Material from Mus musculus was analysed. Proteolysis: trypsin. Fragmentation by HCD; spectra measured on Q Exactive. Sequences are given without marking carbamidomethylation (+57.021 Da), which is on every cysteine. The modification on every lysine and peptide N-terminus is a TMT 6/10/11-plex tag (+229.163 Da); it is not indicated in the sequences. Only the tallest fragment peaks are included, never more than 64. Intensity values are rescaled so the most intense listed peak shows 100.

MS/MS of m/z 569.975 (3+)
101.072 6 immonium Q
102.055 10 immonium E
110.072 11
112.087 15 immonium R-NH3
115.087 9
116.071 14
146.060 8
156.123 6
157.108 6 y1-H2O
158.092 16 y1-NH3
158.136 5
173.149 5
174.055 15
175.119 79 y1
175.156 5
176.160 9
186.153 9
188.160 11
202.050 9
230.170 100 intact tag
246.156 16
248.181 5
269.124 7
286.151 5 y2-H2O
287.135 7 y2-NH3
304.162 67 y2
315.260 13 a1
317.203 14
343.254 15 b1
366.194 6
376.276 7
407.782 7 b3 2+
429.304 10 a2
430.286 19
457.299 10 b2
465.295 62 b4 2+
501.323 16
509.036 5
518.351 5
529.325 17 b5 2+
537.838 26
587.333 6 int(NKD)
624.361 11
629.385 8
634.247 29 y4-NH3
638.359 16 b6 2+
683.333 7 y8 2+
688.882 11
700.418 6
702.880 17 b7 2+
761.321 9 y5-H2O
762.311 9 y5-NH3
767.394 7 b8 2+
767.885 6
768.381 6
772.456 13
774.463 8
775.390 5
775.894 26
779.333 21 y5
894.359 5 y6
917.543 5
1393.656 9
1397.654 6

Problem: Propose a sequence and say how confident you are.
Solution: LNKDQW(+31.99)EER 0.90

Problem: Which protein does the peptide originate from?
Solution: Moesin (Msn, P26041), residues 163 to 171.

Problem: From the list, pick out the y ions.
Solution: y1, y2, y5, y6 and y8.

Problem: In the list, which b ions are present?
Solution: b1, b2, b3, b4, b5, b6, b7 and b8.

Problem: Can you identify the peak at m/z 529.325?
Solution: m/z 529.325 corresponds to b5 2+, i.e. the first 5 residues (LNKDQ), charge 2+.